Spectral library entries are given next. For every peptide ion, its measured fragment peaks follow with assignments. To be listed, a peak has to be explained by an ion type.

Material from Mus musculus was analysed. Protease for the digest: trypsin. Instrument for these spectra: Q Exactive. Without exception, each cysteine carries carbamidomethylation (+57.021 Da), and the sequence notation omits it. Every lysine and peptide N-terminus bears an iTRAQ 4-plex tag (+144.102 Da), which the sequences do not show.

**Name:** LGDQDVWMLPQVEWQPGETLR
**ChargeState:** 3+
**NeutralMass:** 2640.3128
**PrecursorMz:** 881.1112
peak_mz	Relative intensity	label
673.324	1.000	b5
159.092	0.980	W immonium
772.395	0.945	b6
226.118	0.789	int PQ
672.369	0.726	y6
175.119	0.662	y1
430.241	0.404	b3
958.476	0.392	b7
986.501	0.344	y8
768.365	0.331	int PQVEWQ
1115.547	0.310	y9
145.109	0.307	cleaved tag
1089.513	0.281	b8
183.149	0.275	int LP-CO
325.186	0.273	int PQV
1439.725	0.250	y12
200.139	0.224	int QV-CO
198.123	0.214	int PQ-CO
1214.618	0.209	y10
211.144	0.175	int LP
1202.603	0.169	b9
776.372	0.158	y19+++
158.092	0.150	y1-NH3
930.477	0.130	a7
800.426	0.125	y7
101.071	0.123	Q immonium
454.230	0.122	int PQVE
104.053	0.111	M immonium
744.403	0.107	a6
288.203	0.102	y2
228.134	0.101	int QV
655.346	0.099	y6-NH3
ID confidence: 99%

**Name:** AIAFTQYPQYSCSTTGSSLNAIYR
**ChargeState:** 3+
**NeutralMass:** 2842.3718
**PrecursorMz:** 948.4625
peak_mz	Relative intensity	label
400.268	1.000	b3
226.119	0.638	int PQ
136.076	0.576	Y immonium
776.443	0.567	b6
547.336	0.541	b4
630.373	0.473	b5-H2O
980.517	0.451	y9
329.231	0.384	b2
175.119	0.324	y1
216.146	0.304	b1
758.433	0.296	b6-H2O
1081.565	0.293	y10
939.508	0.288	b7
338.182	0.240	y2
648.384	0.223	b5
519.340	0.189	a4
389.182	0.187	int QYP
923.493	0.165	y8
1269.644	0.159	y12
522.304	0.156	y4
145.109	0.142	cleaved tag
836.464	0.125	y7
1182.615	0.122	y11
301.234	0.119	a2
198.124	0.118	int PQ-CO
1516.706	0.116	y14
749.431	0.114	y6
188.150	0.112	a1
636.345	0.111	y5
321.155	0.096	y2-NH3
1429.676	0.093	y13
451.266	0.087	y3
299.171	0.085	int LNA
133.043	0.076	C(cam) immonium
748.445	0.075	a6
372.273	0.073	a3
248.070	0.072	int SC
476.214	0.071	int PQYS
911.511	0.068	a7
158.092	0.064	y1-NH3
619.319	0.062	y5-NH3
120.081	0.054	F immonium
386.203	0.049	int SLNA
101.071	0.046	Q immonium
ID confidence: 99%

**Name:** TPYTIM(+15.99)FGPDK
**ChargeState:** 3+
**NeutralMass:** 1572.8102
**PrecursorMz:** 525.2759
peak_mz	Relative intensity	label
291.215	1.000	y1
145.108	0.415	cleaved tag
120.081	0.351	F immonium
136.076	0.286	Y immonium
589.310	0.212	b4-H2O
503.295	0.164	y3
560.317	0.161	y4
104.053	0.093	M immonium
607.322	0.090	b4
246.156	0.083	b1
702.395	0.081	b5-H2O
720.405	0.080	b5
506.273	0.071	b3
707.385	0.069	y5
ID confidence: 99%

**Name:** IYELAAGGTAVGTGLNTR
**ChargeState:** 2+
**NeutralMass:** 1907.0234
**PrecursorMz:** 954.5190
peak_mz	Relative intensity	label
550.300	1.000	b3
145.108	0.543	cleaved tag
258.193	0.410	b1
663.384	0.326	b4
1245.655	0.312	y14
1103.581	0.288	y12
1174.618	0.285	y13
522.305	0.221	a3
230.198	0.195	a1
175.119	0.189	y1
734.422	0.181	b5
421.257	0.180	b2
1358.740	0.131	y15
373.183	0.124	y3-NH3
718.385	0.119	y7
1650.847	0.086	y17
1046.559	0.086	y11
635.390	0.081	a4
888.490	0.080	y9
701.359	0.077	y7-NH3
560.315	0.073	y5
293.113	0.069	int YE
817.454	0.066	y8
276.167	0.064	y2
216.098	0.060	int NT
1487.780	0.057	y16
287.135	0.050	int AGGT
406.197	0.050	int YEL
259.140	0.049	y2-NH3
198.088	0.047	int NT-H2O
158.093	0.046	y1-NH3
386.204	0.044	int TGLN
661.363	0.042	y6
989.542	0.040	y10
136.076	0.039	Y immonium
390.210	0.039	y3
805.461	0.037	b6
393.262	0.035	a2
543.290	0.033	y5-NH3
1227.645	0.029	y14-H2O
329.181	0.027	int LNT
1086.559	0.027	y12-NH3
503.293	0.026	y4
ID confidence: 99%

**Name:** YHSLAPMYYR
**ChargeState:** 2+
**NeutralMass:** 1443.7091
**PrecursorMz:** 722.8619
peak_mz	Relative intensity	label
1000.492	1.000	y8
145.109	0.766	cleaved tag
175.119	0.687	y1
1137.550	0.664	y9
110.071	0.625	H immonium
729.339	0.611	y5
800.376	0.497	y6
913.460	0.459	y7
136.076	0.410	Y immonium
308.172	0.382	b1
712.313	0.350	y5-NH3
392.164	0.311	int PMY
229.100	0.258	int PM
225.098	0.245	int HS
158.092	0.205	y1-NH3
280.177	0.204	a1
321.155	0.203	y2-NH3
484.217	0.193	y3-NH3
716.386	0.178	b5
409.219	0.173	int HSLA
338.181	0.172	y2
299.138	0.165	int YY-CO
532.263	0.163	b3
627.337	0.145	b4-H2O
201.105	0.135	int PM-CO
514.250	0.129	b3-H2O
783.352	0.121	y6-NH3
445.231	0.109	b2
501.245	0.108	y3
1119.545	0.106	y9-H2O
645.349	0.088	b4
327.134	0.080	int YY
560.277	0.076	y9-H2O++
555.227	0.074	int PMYY
463.201	0.070	int APMY
569.277	0.066	y9++
ID confidence: 99%